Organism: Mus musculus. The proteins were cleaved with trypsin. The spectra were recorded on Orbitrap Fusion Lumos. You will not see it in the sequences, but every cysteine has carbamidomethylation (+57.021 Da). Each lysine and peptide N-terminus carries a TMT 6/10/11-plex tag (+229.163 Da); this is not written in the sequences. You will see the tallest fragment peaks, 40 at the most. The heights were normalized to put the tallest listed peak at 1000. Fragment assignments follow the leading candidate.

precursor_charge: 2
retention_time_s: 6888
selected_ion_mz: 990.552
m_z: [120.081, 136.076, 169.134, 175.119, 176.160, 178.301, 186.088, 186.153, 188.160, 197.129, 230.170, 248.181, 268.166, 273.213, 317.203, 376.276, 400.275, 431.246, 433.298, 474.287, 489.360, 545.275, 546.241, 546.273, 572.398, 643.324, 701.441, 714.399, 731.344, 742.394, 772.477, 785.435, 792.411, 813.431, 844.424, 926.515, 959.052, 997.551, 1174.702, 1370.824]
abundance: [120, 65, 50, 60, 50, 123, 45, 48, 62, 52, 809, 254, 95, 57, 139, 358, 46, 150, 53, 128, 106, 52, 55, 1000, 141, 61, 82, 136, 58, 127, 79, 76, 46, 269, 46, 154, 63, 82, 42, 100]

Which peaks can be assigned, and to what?
120.081 imm F, 169.134 PV-CO internal, 197.129 PV internal, 230.170 intact tag, 268.166 PVA internal, 317.203 b1, 376.276 y1, 431.246 b2, 489.360 y2, 546.273 b3, 572.398 y3-CH4SO, 643.324 b4, 701.441 y4-CH4SO, 714.399 a5, 742.394 b5, 772.477 y5-CH4SO, 785.435 a6, 813.431 b6, 926.515 b7, 997.551 b8, 1174.702 y9-CH4SO, 1370.824 y11-CH4SO

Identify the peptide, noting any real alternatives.
SNDPVALAFAEM(ox)LK
Certainty: 99%